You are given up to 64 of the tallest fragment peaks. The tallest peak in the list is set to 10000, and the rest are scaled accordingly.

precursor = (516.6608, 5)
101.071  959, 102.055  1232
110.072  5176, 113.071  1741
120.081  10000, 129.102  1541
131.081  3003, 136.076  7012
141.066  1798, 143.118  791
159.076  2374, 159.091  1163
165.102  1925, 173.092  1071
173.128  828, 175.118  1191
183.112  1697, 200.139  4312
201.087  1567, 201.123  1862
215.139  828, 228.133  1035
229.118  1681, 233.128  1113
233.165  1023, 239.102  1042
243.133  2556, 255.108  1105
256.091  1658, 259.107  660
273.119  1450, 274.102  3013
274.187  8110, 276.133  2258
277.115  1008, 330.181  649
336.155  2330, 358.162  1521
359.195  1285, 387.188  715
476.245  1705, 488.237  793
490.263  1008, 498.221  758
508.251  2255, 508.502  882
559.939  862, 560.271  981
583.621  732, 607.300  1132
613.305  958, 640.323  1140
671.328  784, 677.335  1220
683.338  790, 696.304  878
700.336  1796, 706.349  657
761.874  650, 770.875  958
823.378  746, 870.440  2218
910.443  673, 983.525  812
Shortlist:
1. GTNLFQVAAHEFGHSLGLSHSDVR: 99%
Modifications: none | Molecular formula: C113H171N35O35 | Precursor mass error: -0.0 ppm | Bond coverage: 15 of 23 | Neutral mass: 2578.268 Da | Stretches of unproven order: G1-T2, L4-Q6, F12-S15, G17-L18, S21-D22
Ion assignments: Imm-Q 101.071, Imm-E 102.055, Imm-H 110.072, Imm-F 120.081, a2+ 131.081, b2-H2O+ 141.066, b2+ 159.076, int. SL-CO 173.128, y1+ 175.118, int. SL-H2O 183.112, int. NL-CO 200.139, int. SL 201.123, int. NL 228.133, b3-H2O+ 255.108, b3-NH3+ 256.091, int. EF-H2O 259.107, b3+ 273.119, y2+ 274.187, int. FQ 276.133, int. EF 277.115, y4+ 476.245, y15+++ 559.939, y15+++ M+1 560.271, y16+++ 583.621, y17+++ 607.300, y5+ 613.305, y18+++ 640.323, y6+ 700.336, y13++ 706.349, y14-H2O++ 761.874, y14++ 770.875, y8+ 870.440, y17++ 910.443, y9+ 983.525

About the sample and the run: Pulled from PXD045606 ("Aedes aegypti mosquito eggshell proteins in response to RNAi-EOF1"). The sample derives from Aedes aegypti aegypti. Sample details: material: eggshell from mature ovarian follicles; extract: 6 M guanidine hydrochloride extraction, gel band; time: 4 days after blood meal. Proteins were digested with trypsin. Recorded on Q Exactive Plus.